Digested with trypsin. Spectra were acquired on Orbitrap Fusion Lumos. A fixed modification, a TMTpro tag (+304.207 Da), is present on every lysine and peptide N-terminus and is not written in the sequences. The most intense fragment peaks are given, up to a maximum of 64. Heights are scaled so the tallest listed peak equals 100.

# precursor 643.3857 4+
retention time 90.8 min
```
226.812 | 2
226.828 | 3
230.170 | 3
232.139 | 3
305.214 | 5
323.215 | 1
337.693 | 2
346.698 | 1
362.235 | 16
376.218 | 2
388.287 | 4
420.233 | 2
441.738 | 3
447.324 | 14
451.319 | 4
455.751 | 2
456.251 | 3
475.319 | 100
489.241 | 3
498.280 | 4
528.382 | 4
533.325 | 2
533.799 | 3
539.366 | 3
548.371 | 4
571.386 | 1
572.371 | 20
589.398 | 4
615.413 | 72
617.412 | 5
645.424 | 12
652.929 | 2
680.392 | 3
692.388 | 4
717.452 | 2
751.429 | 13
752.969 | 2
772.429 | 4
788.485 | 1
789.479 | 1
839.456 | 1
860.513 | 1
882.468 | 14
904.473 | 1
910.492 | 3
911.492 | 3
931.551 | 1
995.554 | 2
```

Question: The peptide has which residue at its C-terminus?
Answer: K = lysine.

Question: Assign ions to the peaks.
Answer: 451.319 is y1 +K | 548.371 is y2 +P | 645.424 is y3 +P | 323.215 is y3(2+) | 539.366 is y4(2+) +K | 617.412 is y6(2+) +GV | 652.929 is y7(2+) +A | 717.452 is y8(2+) +E | 752.969 is y9(2+) +A | 788.485 is y10(2+) +A | 533.325 is b2 +DL | 680.392 is b3 +F | 751.429 is b4 +A | 882.468 is b5 +M | 995.554 is b6 +I | 305.214 is tag ion

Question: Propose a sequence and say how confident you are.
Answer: DLFAMIAAEAGVKPPK - 99%

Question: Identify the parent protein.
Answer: Dihydroflavonol-4-reductase (dfrA, Q6MRE5), residues 239 to 254.

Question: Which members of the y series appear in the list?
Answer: y1, y2, y3, y4, y6, y7, y8, y9 and y10.

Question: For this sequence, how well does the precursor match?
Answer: Since the calculated m/z is 643.3854, the error works out to +0.5 ppm.

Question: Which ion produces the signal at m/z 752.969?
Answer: At m/z 752.969: y9(2+), corresponding to the last 9 residues (AEAGVKPPK), charge 2+.